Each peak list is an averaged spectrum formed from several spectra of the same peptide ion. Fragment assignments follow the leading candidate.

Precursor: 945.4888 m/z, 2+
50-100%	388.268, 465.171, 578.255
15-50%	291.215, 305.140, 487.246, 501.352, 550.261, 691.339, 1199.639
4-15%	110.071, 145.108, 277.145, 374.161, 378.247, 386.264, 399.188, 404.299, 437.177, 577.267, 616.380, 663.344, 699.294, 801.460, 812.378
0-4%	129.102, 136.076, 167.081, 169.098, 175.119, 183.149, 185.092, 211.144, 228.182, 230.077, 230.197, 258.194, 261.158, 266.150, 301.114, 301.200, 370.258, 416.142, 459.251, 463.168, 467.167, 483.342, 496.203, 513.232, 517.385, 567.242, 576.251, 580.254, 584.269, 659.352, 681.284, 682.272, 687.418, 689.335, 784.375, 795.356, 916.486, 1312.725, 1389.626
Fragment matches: 388.268 = y(2) | 578.255 = b(3) | 465.171 = b(2) | 691.339 = b(4) | 291.215 = y(1) | 501.352 = y(3) | 550.261 = a(3) | 1199.639 = y(10) | 305.140 = b(1) | 145.108 = tag ion | 437.177 = a(2) | 277.145 = a(1) | 663.344 = a(4) | 801.460 = y(6) | 399.188 = int PSVD | 616.380 = y(4) | 483.342 = y(3)-H2O | 584.269 = int PSVDNA | 416.142 = int DNAD | 687.418 = y(5) | 1312.725 = y(11) | 916.486 = y(7) | 211.144 = int LP | 370.258 = y(2)-H2O | 183.149 = int LP-CO | 301.114 = int DNA | 1389.626 = b(11) | 513.232 = int PSVDN | 185.092 = int PS | 230.077 = int DN | 167.081 = int PS-H2O
Best match: (itraq4)-C(cam)C(cam)ILPSVDNADLPK(itraq4) - 99%
Chemical formula: C75[13C]6H136N20[15N]2O25S2 | Monoisotopic mass: 1888.9630 Da | Share of listed intensity explained: 78% | Order taken from the database: P5-V7

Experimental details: The sample material stems from Plasmodium falciparum. The method of fragmentation was HCD.